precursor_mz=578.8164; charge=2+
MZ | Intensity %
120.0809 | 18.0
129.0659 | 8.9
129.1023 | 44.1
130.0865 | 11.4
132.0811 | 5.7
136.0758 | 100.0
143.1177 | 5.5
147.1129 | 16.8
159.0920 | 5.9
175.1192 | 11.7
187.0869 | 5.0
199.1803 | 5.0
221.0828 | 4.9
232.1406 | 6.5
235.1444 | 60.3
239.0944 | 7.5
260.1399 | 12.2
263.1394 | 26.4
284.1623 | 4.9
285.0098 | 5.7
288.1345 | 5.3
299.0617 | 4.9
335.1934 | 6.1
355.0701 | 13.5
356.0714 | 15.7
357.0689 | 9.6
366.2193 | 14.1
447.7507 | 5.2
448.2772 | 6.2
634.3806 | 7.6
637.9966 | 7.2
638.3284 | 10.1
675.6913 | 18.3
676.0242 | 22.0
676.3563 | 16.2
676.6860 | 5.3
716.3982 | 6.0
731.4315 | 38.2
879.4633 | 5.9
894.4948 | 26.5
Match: YVYPSVLTSK (99%)
Modified residues: none
Error: +0.6 ppm
Matched intensity: 60%
Bond coverage: 6 of 9
Source protein: Biotinidase (btd, A0A8C4HJ99)
Residues: 488-497
Protein's organism: Dicentrarchus labrax
Order taken from the database: Y1-V2, S5-V6, T8-S9
Fragment ions: 129.10 -> y1-H2O; 130.09 -> y1-NH3; 136.08 -> imm Y; 147.11 -> y1; 235.14 -> a2; 263.14 -> b2; 284.16 -> int. PSV; 335.19 -> y3; 366.22 -> y7++; 447.75 -> y8++; 448.28 -> y4; 634.38 -> y6; 731.43 -> y7; 894.49 -> y8

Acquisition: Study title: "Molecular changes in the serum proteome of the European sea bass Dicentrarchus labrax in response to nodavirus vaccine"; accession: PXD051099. This sample is of Dicentrarchus labrax origin. Conditions of this sample: material: blood serum. Proteins were proteolysed with trypsin. MS/MS acquired on Orbitrap Exploris 480.